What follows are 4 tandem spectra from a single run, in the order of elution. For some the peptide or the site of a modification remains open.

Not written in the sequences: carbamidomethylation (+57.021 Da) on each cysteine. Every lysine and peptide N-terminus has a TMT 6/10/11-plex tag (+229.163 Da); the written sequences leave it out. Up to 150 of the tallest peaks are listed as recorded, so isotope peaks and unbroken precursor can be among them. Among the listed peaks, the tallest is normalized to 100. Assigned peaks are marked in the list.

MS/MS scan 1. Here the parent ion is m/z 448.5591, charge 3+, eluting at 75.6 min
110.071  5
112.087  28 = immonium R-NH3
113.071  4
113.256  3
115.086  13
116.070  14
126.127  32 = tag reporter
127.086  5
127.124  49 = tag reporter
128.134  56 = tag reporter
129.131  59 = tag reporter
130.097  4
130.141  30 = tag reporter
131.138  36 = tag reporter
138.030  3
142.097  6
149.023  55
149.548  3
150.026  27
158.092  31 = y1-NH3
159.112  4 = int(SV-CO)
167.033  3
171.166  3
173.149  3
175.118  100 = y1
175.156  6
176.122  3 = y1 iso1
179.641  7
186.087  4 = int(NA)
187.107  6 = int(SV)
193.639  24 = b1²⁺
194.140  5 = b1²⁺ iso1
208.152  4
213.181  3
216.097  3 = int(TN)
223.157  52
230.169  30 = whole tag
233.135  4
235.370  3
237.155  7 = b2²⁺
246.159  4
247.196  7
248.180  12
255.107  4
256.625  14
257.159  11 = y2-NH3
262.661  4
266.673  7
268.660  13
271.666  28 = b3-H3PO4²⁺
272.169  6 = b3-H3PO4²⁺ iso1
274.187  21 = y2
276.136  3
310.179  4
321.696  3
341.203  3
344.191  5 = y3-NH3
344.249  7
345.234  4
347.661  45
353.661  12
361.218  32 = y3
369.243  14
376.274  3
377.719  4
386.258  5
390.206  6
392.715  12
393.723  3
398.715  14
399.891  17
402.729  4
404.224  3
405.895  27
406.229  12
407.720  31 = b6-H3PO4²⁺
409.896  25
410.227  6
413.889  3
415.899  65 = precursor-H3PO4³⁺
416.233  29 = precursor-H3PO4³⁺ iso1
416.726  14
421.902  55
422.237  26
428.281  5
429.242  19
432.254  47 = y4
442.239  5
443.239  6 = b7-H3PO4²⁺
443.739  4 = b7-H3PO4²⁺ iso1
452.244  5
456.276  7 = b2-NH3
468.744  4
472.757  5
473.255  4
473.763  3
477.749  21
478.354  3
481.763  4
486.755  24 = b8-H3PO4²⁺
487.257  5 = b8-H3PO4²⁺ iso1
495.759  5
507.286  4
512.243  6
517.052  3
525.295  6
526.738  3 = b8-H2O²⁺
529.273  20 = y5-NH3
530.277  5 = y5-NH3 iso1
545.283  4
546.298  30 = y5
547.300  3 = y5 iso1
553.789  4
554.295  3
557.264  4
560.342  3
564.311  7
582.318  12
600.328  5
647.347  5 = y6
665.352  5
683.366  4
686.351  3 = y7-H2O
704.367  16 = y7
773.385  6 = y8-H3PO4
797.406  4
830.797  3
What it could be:
- RSS[Phospho]GTNASVR (confidence 0.98)
Explained intensity: 54%
Protein match: Uncharacterized protein (CHLRE_10g450450v5, A0A2K3DB52)
Precursor neutral mass: 1342.655 Da

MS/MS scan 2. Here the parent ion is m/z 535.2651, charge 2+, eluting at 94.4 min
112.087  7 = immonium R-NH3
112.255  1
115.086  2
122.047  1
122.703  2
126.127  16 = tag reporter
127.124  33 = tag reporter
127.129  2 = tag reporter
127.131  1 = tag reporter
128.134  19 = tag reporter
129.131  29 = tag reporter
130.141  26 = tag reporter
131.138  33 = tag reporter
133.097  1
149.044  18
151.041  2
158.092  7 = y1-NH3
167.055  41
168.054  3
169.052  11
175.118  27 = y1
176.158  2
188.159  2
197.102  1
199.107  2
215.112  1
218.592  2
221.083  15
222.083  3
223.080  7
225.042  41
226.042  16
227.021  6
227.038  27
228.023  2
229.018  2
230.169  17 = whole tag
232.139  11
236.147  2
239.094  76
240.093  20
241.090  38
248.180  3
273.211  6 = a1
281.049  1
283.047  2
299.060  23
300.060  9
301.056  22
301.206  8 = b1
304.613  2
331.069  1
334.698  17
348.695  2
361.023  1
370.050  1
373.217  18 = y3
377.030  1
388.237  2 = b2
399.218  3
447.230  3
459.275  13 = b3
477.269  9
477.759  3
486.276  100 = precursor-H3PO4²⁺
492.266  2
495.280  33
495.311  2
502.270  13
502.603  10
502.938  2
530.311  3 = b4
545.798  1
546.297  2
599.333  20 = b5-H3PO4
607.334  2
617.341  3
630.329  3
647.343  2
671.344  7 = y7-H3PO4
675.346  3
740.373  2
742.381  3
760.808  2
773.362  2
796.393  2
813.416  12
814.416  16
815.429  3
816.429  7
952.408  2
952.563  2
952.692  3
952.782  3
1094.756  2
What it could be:
- ASAAS[Phospho]PTR (confidence 0.98)
Explained intensity: 40%
Protein match: Uncharacterized protein (CHLRE_10g466150v5, A0A2K3DCA3)
Precursor neutral mass: 1068.516 Da

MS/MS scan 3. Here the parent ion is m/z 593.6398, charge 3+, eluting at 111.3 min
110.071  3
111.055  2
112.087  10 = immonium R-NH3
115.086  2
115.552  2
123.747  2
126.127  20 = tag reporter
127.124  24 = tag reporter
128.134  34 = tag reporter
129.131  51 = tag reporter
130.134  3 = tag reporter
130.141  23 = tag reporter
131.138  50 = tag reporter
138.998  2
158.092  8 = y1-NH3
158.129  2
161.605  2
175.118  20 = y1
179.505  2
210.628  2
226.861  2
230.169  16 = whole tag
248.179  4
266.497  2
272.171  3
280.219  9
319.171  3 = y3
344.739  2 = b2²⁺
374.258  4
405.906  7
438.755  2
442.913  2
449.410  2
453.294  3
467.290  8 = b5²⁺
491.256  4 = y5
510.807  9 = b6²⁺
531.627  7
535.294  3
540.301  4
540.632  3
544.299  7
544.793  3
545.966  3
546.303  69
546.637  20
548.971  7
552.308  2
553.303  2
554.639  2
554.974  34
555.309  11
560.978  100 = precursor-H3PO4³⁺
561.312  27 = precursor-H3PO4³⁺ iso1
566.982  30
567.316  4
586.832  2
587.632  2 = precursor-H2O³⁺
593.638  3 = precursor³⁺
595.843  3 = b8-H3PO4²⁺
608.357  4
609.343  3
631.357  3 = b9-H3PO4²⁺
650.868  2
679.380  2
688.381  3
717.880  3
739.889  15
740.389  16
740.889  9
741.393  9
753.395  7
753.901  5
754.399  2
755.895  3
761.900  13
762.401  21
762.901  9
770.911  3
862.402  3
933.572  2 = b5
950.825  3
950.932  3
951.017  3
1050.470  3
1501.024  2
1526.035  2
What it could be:
- KTSGTSTS[Phospho]ATGSR (confidence 0.55)
- KTSGTST[Phospho]SATGSR (confidence 0.35)
- KTSGTS[Phospho]TSATGSR (confidence 0.10)
Protein match: Cilia- and flagella-associated protein 206 (CHLRE_04g230340v5, A0A2K3DUY6)
Precursor neutral mass: 1777.898 Da

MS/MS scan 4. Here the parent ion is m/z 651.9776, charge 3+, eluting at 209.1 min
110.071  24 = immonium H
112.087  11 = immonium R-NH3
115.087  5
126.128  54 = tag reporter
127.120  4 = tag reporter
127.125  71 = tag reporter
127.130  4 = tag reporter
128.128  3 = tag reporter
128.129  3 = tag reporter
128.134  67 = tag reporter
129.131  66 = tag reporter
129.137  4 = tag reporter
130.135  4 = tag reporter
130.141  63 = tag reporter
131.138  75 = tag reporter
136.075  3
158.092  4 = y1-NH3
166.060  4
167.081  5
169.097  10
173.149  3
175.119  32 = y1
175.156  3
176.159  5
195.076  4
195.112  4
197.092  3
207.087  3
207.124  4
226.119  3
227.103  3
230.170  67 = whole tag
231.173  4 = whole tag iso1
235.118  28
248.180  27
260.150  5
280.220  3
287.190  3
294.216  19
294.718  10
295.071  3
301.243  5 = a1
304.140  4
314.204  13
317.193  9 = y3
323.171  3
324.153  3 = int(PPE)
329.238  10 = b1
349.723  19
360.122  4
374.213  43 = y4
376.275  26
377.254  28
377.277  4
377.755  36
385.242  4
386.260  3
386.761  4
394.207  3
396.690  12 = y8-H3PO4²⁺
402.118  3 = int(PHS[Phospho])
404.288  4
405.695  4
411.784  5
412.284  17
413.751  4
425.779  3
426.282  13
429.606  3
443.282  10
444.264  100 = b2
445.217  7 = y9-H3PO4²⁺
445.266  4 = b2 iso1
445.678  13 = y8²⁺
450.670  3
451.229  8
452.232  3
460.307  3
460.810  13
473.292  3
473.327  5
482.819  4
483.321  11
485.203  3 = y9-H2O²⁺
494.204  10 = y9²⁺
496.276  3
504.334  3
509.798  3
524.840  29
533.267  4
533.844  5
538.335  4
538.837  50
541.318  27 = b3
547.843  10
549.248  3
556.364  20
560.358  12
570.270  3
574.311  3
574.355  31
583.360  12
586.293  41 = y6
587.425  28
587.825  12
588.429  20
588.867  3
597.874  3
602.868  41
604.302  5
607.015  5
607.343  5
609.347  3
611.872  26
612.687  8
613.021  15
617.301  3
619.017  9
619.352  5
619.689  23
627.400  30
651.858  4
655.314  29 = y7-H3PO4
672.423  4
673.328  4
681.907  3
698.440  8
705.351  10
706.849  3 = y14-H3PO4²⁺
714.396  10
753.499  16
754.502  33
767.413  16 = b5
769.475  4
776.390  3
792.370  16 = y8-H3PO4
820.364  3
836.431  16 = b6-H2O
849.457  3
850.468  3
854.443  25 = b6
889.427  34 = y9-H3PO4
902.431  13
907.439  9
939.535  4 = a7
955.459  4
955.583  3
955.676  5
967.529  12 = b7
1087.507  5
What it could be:
- VDPPESLPHS[Phospho]PDGAAR (confidence 0.99)
Explained intensity: 50%
Protein match: EF-hand domain-containing protein (CHLRE_17g735750v5, A0A2K3CRD3)
Precursor neutral mass: 1952.911 Da

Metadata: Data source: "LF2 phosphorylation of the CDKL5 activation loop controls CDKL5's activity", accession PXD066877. Sampled organism(s): Chlamydomonas reinhardtii. Conditions of this sample: method: TMT 6-plex, Q Exactive Plus. Peptides were generated by digestion with trypsin. Fragmentation mode: HCD.